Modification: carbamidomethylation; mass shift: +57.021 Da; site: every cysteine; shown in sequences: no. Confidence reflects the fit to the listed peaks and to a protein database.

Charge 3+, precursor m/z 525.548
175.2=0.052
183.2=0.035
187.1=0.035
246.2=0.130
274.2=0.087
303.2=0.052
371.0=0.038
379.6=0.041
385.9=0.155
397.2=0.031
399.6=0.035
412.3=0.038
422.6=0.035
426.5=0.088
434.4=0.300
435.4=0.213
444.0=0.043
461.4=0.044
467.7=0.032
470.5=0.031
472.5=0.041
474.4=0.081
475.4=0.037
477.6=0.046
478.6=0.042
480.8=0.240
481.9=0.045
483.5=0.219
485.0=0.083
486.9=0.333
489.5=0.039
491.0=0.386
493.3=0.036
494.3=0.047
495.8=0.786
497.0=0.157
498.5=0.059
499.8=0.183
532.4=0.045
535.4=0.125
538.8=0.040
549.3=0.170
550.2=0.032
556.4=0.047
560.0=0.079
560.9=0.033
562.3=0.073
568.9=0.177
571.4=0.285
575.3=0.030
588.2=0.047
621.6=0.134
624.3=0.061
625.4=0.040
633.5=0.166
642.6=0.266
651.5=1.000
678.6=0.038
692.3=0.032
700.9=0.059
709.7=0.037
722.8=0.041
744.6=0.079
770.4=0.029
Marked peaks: 175.2 y1, 303.2 y2, 434.4 y3, 549.3 y4, 651.5 y10^2, 744.6 y11^2, 274.2 b2, 588.2 b4, 571.4 b9^2, 568.9 y9-18^2, 246.2 a2, 550.2 y4+i
Match: SWFEPLVEDMQR plus a potassium ion in place of a proton (+37.956 Da), site not determined
Confidence: good
From protein: Apolipoprotein E (APOE, P02649)
Location: 281-292
Protein's organism: Homo sapiens

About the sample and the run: Sample species: Homo sapiens. enzyme=trypsin. Which instrument and fragmentation? LTQ Orbitrap and CID. Expect fragment mass errors of up to 0.5 m/z.